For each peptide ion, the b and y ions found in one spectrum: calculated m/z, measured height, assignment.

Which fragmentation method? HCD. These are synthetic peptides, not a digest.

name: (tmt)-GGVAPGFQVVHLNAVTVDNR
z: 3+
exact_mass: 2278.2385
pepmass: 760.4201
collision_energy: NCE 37
peak_list:
  - [175.119, 13, "y(1)"]
  - [287.192, 2, "b(1)"]
  - [289.162, 74, "y(2)"]
  - [344.213, 3, "b(2)"]
  - [404.189, 5, "y(3)"]
  - [443.282, 20, "b(3)"]
  - [503.257, 3, "y(4)"]
  - [514.319, 100, "b(4)"]
  - [569.802, 13, "y(10)++"]
  - [604.305, 12, "y(5)"]
  - [611.371, 2, "b(5)"]
  - [619.336, 3, "y(11)++"]
  - [639.861, 18, "b(11)++"]
  - [668.393, 46, "b(6)"]
  - [696.404, 7, "b(12)++"]
  - [703.373, 12, "y(6)"]
  - [732.900, 1, "y(13)++"]
  - [753.425, 10, "b(13)++"]
  - [774.410, 15, "y(7)"]
  - [788.943, 10, "b(14)++"]
  - [806.434, 1, "y(14)++"]
  - [815.461, 38, "b(7)"]
  - [838.478, 2, "b(15)++"]
  - [883.471, 3, "y(16)++"]
  - [888.453, 53, "y(8)"]
  - [943.520, 47, "b(8)"]
  - [996.049, 2, "b(18)++"]
  - [1001.537, 47, "y(9)"]
  - [1042.588, 29, "b(9)"]
  - [1053.071, 1, "b(19)++"]
  - [1138.596, 40, "y(10)"]
  - [1141.657, 28, "b(10)"]
  - [1237.665, 18, "y(11)"]
  - [1336.733, 6, "y(12)"]
  - [1464.792, 2, "y(13)"]

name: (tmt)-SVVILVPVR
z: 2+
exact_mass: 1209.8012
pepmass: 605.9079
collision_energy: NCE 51
peak_list:
  - [175.119, 51, "y(1)"]
  - [274.187, 2, "y(2)"]
  - [317.202, 37, "b(1)"]
  - [371.240, 19, "y(3)"]
  - [416.271, 55, "b(2)"]
  - [470.309, 6, "y(4)"]
  - [515.339, 100, "b(3)"]
  - [583.393, 4, "y(5)"]
  - [628.423, 54, "b(4)"]
  - [696.477, 3, "y(6)"]
  - [741.507, 12, "b(5)"]
  - [795.545, 2, "y(7)"]

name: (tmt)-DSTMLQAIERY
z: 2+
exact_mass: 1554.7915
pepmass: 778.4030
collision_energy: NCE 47
peak_list:
  - [182.081, 6, "y(1)"]
  - [338.182, 13, "y(2)"]
  - [345.197, 26, "b(1)"]
  - [432.229, 15, "b(2)"]
  - [467.225, 5, "y(3)"]
  - [533.277, 59, "b(3)"]
  - [580.309, 2, "y(4)"]
  - [651.346, 4, "y(5)"]
  - [664.317, 100, "b(4)"]
  - [777.401, 43, "b(5)"]
  - [779.405, 3, "y(6)"]
  - [892.489, 3, "y(7)"]
  - [905.460, 27, "b(6)"]
  - [976.497, 9, "b(7)"]
  - [1211.609, 8, "y(10)"]

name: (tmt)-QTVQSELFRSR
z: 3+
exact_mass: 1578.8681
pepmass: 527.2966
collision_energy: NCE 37
peak_list:
  - [120.081, 30, "imm(F)"]
  - [175.119, 51, "y(1)"]
  - [209.630, 1, "y(3)++"]
  - [262.151, 20, "y(2)"]
  - [283.164, 3, "y(4)++"]
  - [339.706, 39, "y(5)++"]
  - [358.229, 34, "b(1)"]
  - [404.227, 5, "y(6)++"]
  - [418.252, 5, "y(3)"]
  - [447.743, 9, "y(7)++"]
  - [459.276, 100, "b(2)"]
  - [511.773, 9, "y(8)++"]
  - [558.345, 82, "b(3)"]
  - [561.307, 10, "y(9)++"]
  - [565.320, 14, "y(4)"]
  - [611.831, 39, "y(10)++"]
  - [659.869, 8, "b(9)++"]
  - [678.405, 14, "y(5)"]
  - [686.403, 33, "b(4)"]
  - [703.385, 28, "b(10)++"]
  - [773.435, 19, "b(5)"]
  - [807.447, 6, "y(6)"]
  - [894.479, 15, "y(7)"]
  - [902.478, 27, "b(6)"]
  - [1015.562, 5, "b(7)"]
  - [1022.538, 9, "y(8)"]
  - [1121.606, 3, "y(9)"]
  - [1162.631, 5, "b(8)"]
  - [1222.654, 6, "y(10)"]

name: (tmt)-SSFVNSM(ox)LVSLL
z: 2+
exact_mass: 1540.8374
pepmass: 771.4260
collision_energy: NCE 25
peak_list:
  - [132.102, 2, "y(1)"]
  - [245.186, 32, "y(2)"]
  - [332.218, 20, "y(3)"]
  - [431.286, 7, "y(4)"]
  - [551.303, 15, "b(3)"]
  - [650.371, 44, "b(4)"]
  - [764.414, 49, "b(5)"]
  - [851.446, 22, "b(6)"]
  - [998.481, 100, "b(7)"]
  - [1111.566, 54, "b(8)"]
  - [1210.634, 44, "b(9)"]
  - [1297.666, 17, "b(10)"]

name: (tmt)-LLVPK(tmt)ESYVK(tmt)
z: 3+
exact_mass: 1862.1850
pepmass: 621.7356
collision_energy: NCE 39
peak_list:
  - [343.254, 65, "b(1)"]
  - [376.276, 35, "y(1)"]
  - [456.338, 80, "b(2)"]
  - [475.344, 16, "y(2)"]
  - [505.362, 6, "b(5)++"]
  - [555.407, 63, "b(3)"]
  - [569.884, 14, "b(6)++"]
  - [606.374, 4, "y(6)++"]
  - [613.400, 10, "b(7)++"]
  - [638.407, 10, "y(3)"]
  - [654.900, 100, "y(7)++"]
  - [694.931, 10, "b(8)++"]
  - [704.434, 19, "y(8)++"]
  - [725.440, 14, "y(4)"]
  - [744.466, 7, "b(9)++"]
  - [760.976, 15, "y(9)++"]
  - [1308.793, 8, "y(7)"]

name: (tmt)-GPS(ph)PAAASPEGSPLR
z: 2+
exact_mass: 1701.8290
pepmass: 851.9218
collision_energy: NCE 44
peak_list:
  - [175.119, 86, "y(1)"]
  - [287.192, 100, "b(1)"]
  - [288.203, 8, "y(2)"]
  - [384.244, 13, "b(2)"]
  - [385.256, 29, "y(3)"]
  - [472.288, 12, "y(4)"]
  - [529.309, 55, "y(5)"]
  - [658.352, 5, "y(6)"]
  - [755.405, 20, "y(7)"]
  - [842.437, 12, "y(8)"]
  - [913.474, 10, "y(9)"]
  - [984.511, 8, "y(10)"]
  - [1055.548, 3, "y(11)"]
  - [1152.601, 25, "y(12)"]
  - [1231.556, 4, "b(11)"]

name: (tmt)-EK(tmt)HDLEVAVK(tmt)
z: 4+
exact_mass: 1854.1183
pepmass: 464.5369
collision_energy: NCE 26
peak_list:
  - [238.176, 6, "y(2)++"]
  - [273.694, 2, "y(3)++"]
  - [285.181, 2, "b(3)+++"]
  - [323.228, 1, "y(4)++"]
  - [323.524, 20, "b(4)+++"]
  - [361.218, 17, "b(5)+++"]
  - [376.276, 60, "y(1)"]
  - [404.233, 81, "b(6)+++"]
  - [427.268, 6, "b(3)++"]
  - [437.255, 36, "b(7)+++"]
  - [460.934, 13, "b(8)+++"]
  - [475.344, 54, "y(2)"]
  - [484.782, 30, "b(4)++"]
  - [541.324, 16, "b(5)++"]
  - [546.381, 50, "y(3)"]
  - [605.845, 100, "b(6)++"]
  - [645.450, 12, "y(4)"]
  - [655.379, 31, "b(7)++"]
  - [690.898, 28, "b(8)++"]
  - [774.492, 4, "y(5)"]

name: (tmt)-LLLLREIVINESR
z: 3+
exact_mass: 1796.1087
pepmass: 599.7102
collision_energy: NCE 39
peak_list:
  - [175.119, 28, "y(1)"]
  - [262.151, 100, "y(2)"]
  - [343.254, 14, "b(1)"]
  - [391.194, 3, "y(3)"]
  - [419.807, 20, "b(5)++"]
  - [456.338, 17, "b(2)"]
  - [484.329, 13, "b(6)++"]
  - [505.237, 14, "y(4)"]
  - [540.871, 14, "b(7)++"]
  - [558.312, 3, "y(9)++"]
  - [569.422, 29, "b(3)"]
  - [590.405, 39, "b(8)++"]
  - [614.854, 3, "y(10)++"]
  - [618.321, 24, "y(5)"]
  - [646.947, 21, "b(9)++"]
  - [671.396, 5, "y(11)++"]
  - [682.506, 11, "b(4)"]
  - [703.968, 37, "b(10)++"]
  - [717.389, 25, "y(6)"]
  - [727.938, 13, "y(12)++"]
  - [768.490, 46, "b(11)++"]
  - [812.006, 11, "b(12)++"]
  - [830.473, 12, "y(7)"]
  - [959.516, 12, "y(8)"]
  - [1080.734, 1, "b(7)"]
  - [1179.803, 2, "b(8)"]

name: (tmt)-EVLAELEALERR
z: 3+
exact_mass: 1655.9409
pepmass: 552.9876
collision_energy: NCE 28
peak_list:
  - [166.114, 100, "y(2)++"]
  - [175.119, 52, "y(1)"]
  - [322.696, 62, "y(5)++"]
  - [331.220, 9, "y(2)"]
  - [443.759, 80, "y(7)++"]
  - [458.281, 6, "b(2)"]
  - [460.263, 8, "y(3)"]
  - [571.365, 16, "b(3)"]
  - [600.341, 10, "y(10)++"]
  - [642.402, 20, "b(4)"]
  - [649.875, 9, "y(11)++"]
  - [741.922, 62, "b(11)++"]
  - [771.445, 59, "b(5)"]
  - [884.529, 14, "b(6)"]
  - [1013.572, 13, "b(7)"]

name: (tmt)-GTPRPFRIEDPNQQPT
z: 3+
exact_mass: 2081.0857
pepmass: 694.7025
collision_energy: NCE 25
peak_list:
  - [120.066, 1, "y(1)"]
  - [217.118, 38, "y(2)"]
  - [321.200, 3, "b(4)++"]
  - [345.177, 1, "y(3)"]
  - [521.311, 1, "b(7)++"]
  - [642.375, 6, "b(9)++"]
  - [684.331, 34, "y(6)"]
  - [699.888, 100, "b(10)++"]
  - [799.358, 1, "y(7)"]
  - [805.436, 3, "b(12)++"]
  - [869.465, 10, "b(13)++"]
  - [933.495, 59, "b(14)++"]

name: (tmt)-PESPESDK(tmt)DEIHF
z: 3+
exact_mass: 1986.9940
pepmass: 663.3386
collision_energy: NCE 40
peak_list:
  - [166.086, 2, "y(1)"]
  - [303.145, 43, "y(2)"]
  - [416.229, 3, "y(3)"]
  - [456.266, 21, "b(2)"]
  - [509.282, 2, "y(6)++"]
  - [543.298, 30, "b(3)"]
  - [664.859, 5, "b(8)++"]
  - [722.372, 70, "b(9)++"]
  - [723.359, 6, "y(10)++"]
  - [769.393, 11, "b(5)"]
  - [786.893, 100, "b(10)++"]
  - [843.435, 14, "b(11)++"]
  - [856.425, 2, "b(6)"]
  - [971.452, 15, "b(7)"]
  - [1017.557, 2, "y(6)"]

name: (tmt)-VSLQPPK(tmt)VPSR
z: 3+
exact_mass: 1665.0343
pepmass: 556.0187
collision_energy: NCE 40
peak_list:
  - [175.119, 52, "y(1)"]
  - [262.151, 4, "y(2)"]
  - [329.239, 41, "b(1)"]
  - [359.204, 30, "y(3)"]
  - [408.269, 2, "y(5)++"]
  - [416.271, 61, "b(2)"]
  - [456.795, 12, "y(6)++"]
  - [458.272, 12, "y(4)"]
  - [505.321, 100, "y(7)++"]
  - [529.355, 68, "b(3)"]
  - [569.351, 10, "y(8)++"]
  - [604.892, 35, "b(7)++"]
  - [625.893, 9, "y(9)++"]
  - [654.426, 30, "b(8)++"]
  - [657.413, 89, "b(4)"]
  - [669.409, 34, "y(10)++"]
  - [746.469, 23, "b(10)++"]
  - [754.466, 36, "b(5)"]
  - [815.530, 4, "y(5)"]
  - [851.519, 7, "b(6)"]
  - [912.583, 19, "y(6)"]
  - [1009.636, 62, "y(7)"]
  - [1137.694, 5, "y(8)"]